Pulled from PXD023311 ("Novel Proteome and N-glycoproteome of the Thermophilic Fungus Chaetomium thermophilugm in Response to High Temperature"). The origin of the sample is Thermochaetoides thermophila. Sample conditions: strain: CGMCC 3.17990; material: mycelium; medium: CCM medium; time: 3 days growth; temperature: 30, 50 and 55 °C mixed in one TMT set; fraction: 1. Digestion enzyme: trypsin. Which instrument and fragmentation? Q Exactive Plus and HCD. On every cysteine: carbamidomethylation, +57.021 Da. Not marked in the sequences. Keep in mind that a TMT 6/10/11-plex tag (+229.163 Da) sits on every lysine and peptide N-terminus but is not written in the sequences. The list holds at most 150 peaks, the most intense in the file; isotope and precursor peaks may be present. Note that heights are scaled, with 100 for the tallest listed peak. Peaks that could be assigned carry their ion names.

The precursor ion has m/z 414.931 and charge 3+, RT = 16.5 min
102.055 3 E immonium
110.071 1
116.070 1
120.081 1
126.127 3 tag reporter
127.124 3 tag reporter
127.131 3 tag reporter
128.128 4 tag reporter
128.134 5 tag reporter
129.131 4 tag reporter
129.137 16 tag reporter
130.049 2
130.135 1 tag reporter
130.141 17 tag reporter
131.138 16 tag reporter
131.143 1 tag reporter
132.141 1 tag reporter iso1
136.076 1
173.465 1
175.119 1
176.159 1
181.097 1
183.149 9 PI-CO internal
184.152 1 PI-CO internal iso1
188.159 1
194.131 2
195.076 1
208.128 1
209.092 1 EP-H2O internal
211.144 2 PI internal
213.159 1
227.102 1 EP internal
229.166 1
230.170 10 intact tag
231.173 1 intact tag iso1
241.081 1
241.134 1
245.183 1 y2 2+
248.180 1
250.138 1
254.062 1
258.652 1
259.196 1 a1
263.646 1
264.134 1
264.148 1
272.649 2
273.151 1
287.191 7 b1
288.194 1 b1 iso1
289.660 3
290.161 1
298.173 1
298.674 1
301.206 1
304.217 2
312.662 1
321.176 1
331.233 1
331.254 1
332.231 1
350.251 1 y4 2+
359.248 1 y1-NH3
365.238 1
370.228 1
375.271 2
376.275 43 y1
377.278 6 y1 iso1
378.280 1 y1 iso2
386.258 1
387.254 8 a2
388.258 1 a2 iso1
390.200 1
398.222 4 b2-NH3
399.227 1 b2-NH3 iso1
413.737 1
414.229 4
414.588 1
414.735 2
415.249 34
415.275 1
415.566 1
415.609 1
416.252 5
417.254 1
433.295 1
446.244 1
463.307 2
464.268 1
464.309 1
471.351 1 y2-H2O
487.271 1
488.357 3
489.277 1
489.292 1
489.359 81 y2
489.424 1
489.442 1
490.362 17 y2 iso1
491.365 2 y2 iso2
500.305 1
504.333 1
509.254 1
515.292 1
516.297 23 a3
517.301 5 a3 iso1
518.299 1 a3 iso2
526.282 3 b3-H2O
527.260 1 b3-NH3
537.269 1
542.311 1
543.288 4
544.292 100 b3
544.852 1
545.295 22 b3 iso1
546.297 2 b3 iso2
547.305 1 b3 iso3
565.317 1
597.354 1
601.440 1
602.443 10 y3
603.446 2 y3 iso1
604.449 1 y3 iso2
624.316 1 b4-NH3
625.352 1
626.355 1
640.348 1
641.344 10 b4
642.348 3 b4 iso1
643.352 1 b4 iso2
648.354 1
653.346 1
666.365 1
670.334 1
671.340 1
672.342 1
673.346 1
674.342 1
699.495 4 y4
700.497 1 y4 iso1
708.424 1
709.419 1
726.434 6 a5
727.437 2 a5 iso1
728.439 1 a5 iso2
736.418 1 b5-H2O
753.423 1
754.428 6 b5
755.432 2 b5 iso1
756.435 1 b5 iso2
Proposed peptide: GQEPILK
Conf.: near certain
Alternative assignments: none close
PTMs: only the fixed ones; Elemental formula: C51[13C]8H101N11[15N]2O15; Cleavages seen: 5 of 6; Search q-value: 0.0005; Source protein: Nuclear movement protein nudC (CTHT_0060780, G0SF47); Protein positions: 89-95; Organism: Chaetomium thermophilum; Observed mass: 1241.771 Da; Residues whose order the peaks leave open: Q2-E3